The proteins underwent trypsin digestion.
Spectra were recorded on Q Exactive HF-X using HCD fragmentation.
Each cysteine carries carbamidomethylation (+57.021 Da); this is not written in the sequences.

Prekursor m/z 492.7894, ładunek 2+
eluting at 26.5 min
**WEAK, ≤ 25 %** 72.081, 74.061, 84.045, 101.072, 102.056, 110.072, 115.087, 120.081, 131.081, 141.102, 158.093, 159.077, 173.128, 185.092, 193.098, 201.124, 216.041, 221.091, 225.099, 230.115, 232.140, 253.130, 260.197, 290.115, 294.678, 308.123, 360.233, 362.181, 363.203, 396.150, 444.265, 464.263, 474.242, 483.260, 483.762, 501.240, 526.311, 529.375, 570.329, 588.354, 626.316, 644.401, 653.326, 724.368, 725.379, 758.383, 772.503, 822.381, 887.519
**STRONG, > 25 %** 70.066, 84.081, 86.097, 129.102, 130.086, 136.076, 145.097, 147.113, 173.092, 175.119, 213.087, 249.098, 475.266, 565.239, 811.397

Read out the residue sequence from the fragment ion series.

Precursor m/z 492.7894 at 2+ works out to 983.564 Da neutral mass.

The y ladder begins at 19.018 (water plus a proton) and is read from the C-terminus:
y1 147.113: +128.095 = K
y2 260.197: +113.084 = L/I
y? 529.375: +269.178 = a gap, perhaps L/I + R
y? 644.401: +115.026 = D
y? 772.503: +128.102 = K
y? 887.519: +115.016 = D
Between the last y ion and the whole peptide (MH+): 97.05 = P

For the b series, read from the N-terminus and start from a proton (1.007):
b2 213.087: +212.080 = a gap, perhaps D + P
b? 626.316: +413.229 = unidentified residues
b? 725.379: +99.063 = V
Interval from the last b ion to the full peptide (MH+ less H2O): 241.18 = a gap, perhaps K + L/I

The complement of y 529.375 lies 170.11 from b 626.316: a gap, perhaps A + V, or G + L/I

These steps get as far as PDKD<170.11>VLK, leaving the gaps open. Read L as L or I.

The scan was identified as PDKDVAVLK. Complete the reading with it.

170.11 = VA (calculated 170.106)
The peptide's calculated mass is 983.565 Da.

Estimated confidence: confident, 99%
Interpreted peaks:
imm(P): 70.07
imm(V): 72.08
imm(K-NH3): 84.08
imm(L/I): 86.10
y1-H2O: 129.10
y1-NH3: 130.09
y1: 147.11
a2: 185.09
b2: 213.09
y2: 260.20
y8++: 444.27
y5: 529.38
b6: 626.32
y6: 644.40
b7: 725.38
y7: 772.50
y8: 887.52